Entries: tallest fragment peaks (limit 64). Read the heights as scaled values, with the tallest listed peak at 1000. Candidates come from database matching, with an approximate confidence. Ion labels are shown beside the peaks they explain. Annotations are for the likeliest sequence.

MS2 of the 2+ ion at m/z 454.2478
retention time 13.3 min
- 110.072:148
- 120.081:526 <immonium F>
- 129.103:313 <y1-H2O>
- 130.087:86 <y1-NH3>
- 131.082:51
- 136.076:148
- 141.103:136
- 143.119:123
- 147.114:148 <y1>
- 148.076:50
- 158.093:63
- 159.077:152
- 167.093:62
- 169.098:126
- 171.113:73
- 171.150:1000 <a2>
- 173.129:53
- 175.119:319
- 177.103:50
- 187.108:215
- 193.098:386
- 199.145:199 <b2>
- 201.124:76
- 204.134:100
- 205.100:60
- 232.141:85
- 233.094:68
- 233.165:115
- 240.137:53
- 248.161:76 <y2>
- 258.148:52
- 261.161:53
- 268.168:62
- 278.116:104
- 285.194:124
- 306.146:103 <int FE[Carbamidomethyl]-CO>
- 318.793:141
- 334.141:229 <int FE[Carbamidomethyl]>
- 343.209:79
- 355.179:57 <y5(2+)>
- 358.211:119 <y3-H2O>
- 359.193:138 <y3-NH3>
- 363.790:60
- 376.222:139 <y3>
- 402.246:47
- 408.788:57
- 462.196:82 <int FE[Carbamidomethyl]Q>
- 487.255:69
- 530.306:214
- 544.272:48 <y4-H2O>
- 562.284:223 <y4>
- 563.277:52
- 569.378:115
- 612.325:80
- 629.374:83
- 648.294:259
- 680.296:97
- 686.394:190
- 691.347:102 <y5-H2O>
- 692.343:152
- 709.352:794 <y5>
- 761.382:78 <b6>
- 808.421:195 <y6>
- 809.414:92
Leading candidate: VVFE[Carbamidomethyl]QTK
P(correct): 0.90
Modifications: carbamidomethylation on E4; Theoretical neutral mass: 906.4811 Da; Cleavages seen: 6 of 6; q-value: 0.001; Protein match: Triosephosphate isomerase (TPI1, P60174); Position in protein: 143-149; Neutral mass: 906.481 Da

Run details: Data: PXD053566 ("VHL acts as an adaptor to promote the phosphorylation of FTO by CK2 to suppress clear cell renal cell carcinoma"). Source species: Homo sapiens. The protease used was trypsin. The mass spectrometer used was Q Exactive HF, with HCD as the fragmentation method.